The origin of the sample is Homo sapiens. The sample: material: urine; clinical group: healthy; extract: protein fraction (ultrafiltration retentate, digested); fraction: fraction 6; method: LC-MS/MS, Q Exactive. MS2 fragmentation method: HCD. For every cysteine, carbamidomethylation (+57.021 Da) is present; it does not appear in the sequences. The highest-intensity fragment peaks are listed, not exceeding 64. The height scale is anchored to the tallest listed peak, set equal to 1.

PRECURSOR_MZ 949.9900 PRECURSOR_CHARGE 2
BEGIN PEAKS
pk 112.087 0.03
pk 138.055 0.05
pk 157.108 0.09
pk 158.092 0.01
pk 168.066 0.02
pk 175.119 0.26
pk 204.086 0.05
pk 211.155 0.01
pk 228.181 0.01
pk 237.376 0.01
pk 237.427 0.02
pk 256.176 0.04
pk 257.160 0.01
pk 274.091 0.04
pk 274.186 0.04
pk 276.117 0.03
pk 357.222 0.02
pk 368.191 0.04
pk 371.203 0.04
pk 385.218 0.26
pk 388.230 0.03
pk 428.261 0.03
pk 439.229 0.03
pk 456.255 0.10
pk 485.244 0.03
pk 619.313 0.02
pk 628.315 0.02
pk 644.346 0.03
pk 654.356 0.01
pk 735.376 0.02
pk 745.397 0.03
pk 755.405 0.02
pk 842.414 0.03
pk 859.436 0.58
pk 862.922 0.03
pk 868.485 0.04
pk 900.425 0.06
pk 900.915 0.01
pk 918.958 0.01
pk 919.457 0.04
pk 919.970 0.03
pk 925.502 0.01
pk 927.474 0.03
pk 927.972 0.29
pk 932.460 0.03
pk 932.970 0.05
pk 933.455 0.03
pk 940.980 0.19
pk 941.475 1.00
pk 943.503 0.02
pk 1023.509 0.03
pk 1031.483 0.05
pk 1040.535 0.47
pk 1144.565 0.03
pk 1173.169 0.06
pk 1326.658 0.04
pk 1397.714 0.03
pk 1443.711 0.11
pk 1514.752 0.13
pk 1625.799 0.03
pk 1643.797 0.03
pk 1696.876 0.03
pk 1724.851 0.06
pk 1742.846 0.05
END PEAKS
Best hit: RVEAPTTLGDNTAANNVR [high, 99%]
PTMs: none; Formula: C77H131N27O29; Precursor mass error: +2.6 ppm; Share of listed intensity explained: 79%; Protein: Vitelline membrane outer layer protein 1 homolog (VMO1, Q7Z5L0); Protein positions: 126-143; Taxon: Homo sapiens; Residues whose order the peaks leave open: R1-V2, P5-T6, A14-N15
Assigned peaks: y1 = 175.119, y2 = 274.186, y3 = 388.230, y6 = 644.346, y7 = 745.397, y8 = 859.436, y10 = 1031.483, y11 = 1144.565, y14 = 1443.711, y15 = 1514.752, y16 = 1643.797, b2 = 256.176, b3 = 385.218, b4 = 456.255, b6 = 654.356, b7 = 755.405, b8 = 868.485, b9 = 925.502, b10 = 1040.535, b12(2+) = 628.315, b13 = 1326.658, b17 = 1724.851, b17(2+) = 862.922, y1-H2O = 157.108, y1-NH3 = 158.092, y2-NH3 = 257.160, y3-NH3 = 371.203, y4-NH3 = 485.244, y8-NH3 = 842.414, b3-NH3 = 368.191, b4-NH3 = 439.229, b10-NH3 = 1023.509, b12-H2O(2+) = 619.313, a2 = 228.181, a3 = 357.222, a4 = 428.261, p-H2O(2+) = 940.980, p-NH3(2+) = 941.475, Imm-R-NH3 = 112.087